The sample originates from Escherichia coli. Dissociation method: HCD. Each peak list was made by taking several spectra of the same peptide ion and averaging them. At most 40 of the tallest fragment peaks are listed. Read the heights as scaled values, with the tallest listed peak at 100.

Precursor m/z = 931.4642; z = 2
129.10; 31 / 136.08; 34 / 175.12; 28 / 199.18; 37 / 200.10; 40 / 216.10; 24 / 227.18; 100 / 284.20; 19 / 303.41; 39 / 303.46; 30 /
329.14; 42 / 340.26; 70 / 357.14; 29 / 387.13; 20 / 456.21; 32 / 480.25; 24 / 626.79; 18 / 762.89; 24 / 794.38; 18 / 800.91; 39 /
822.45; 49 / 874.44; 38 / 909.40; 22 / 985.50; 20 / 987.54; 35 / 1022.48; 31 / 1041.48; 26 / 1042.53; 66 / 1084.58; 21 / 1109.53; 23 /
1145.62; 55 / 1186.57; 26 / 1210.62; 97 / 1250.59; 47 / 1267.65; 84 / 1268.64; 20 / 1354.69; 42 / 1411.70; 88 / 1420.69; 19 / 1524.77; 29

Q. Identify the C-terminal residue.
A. Arginine [R].

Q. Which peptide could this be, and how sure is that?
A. AQELGIEVIDETEM[Oxidation]LR (prob. 99%)

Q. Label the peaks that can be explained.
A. 822.45 b8-H2O | 1250.59 y10 | 329.14 b3 | 200.10 b2 | 1022.48 y8 | 175.12 y1 | 909.40 y7 | 1420.69 y12 | 794.38 y6

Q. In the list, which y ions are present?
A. y1, y6, y7, y8, y10 and y12.